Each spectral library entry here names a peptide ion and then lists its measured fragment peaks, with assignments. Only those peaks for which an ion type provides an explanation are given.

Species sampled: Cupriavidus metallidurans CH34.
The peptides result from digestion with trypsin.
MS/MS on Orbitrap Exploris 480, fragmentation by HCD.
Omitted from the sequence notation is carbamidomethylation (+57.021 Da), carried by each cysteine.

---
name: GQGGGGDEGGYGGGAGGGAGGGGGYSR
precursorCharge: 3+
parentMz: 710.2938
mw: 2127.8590
x: [158.092,169.061,172.071,175.119,186.087,215.114,229.092,243.108,245.124,262.150,272.134,283.104,300.129,339.141,340.125,355.663,357.150,396.162,425.213,467.710,482.236,512.176,539.257,596.278,640.235,653.300,692.305,693.296,754.276,772.281,781.360,838.381,895.401,917.335,952.422,974.369,1023.463,1031.375,1080.477,1088.402,1089.396,1106.409,1194.530]
int: [0.08,0.19,0.45,0.26,0.49,0.33,0.11,0.40,0.08,0.11,0.14,0.10,0.25,0.08,0.09,0.08,0.12,0.10,0.09,0.08,0.17,0.11,0.39,0.60,0.11,0.93,0.18,0.19,0.17,0.15,0.48,0.56,0.50,0.15,1.00,0.09,0.09,0.08,0.08,0.19,0.19,0.32,0.13]
annotation: ["a2","b2-17","GGG internal","y1","b2","a3","GGGG internal","b3","y2-17","y2","a4","b4-17","b4","b5-18","b5-17","y8^2","b5","b6-18","y3","y12-18^2","y4","b7-17","y5","y6","b8-18","y7","y8-18","y8-17","b10-18","b10","y9","y10","y11","b11-18","y12","b12-18","y13","b13-18","y14","b14-18","b14-17","b14","y16"]
Match confidence: very high

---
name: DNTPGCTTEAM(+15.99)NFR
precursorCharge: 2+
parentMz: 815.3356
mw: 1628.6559
x: [175.119,202.082,212.068,213.049,230.077,313.112,314.096,315.112,322.188,331.124,416.158,436.232,583.261,590.305,650.273,654.303,700.795,719.344,783.344,820.398,884.390,985.445,1081.474,1138.488,1145.454,1202.494,1235.551,1299.543]
int: [0.10,0.11,0.09,0.08,0.84,0.10,0.12,0.39,0.11,0.22,0.11,0.12,0.07,0.17,0.59,0.25,0.08,0.15,0.31,0.34,0.38,0.43,0.22,0.48,0.21,0.36,1.00,0.47]
annotation: ["y1","a2","b2-18","b2-17","b2","b3-18","b3-17","PGC internal","y2","b3","TPGC internal","y3","y4","y5-64","y11^2","y5","y12^2","y6-64","y6","y7-64","y7","y8","y9-64","y10-64","y9","y10","y11-64","y11"]
Match confidence: very high

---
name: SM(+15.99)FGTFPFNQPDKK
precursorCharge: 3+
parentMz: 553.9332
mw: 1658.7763
x: [171.076,235.075,257.198,275.207,288.135,306.145,318.145,359.172,598.324,623.280,699.313,712.365,729.389,876.456,973.508,1120.568]
int: [0.33,0.76,0.12,0.54,0.43,0.34,0.13,0.27,0.25,0.35,0.15,0.14,0.45,0.31,1.00,0.16]
annotation: ["b2-64","b2","y2-18","y2","FGT-18 internal","FGT internal","b3-64","PFN internal","y5-17","b6-64","PFNQPD internal","y6-17","y6","y7","y8","y9"]
Match confidence: very high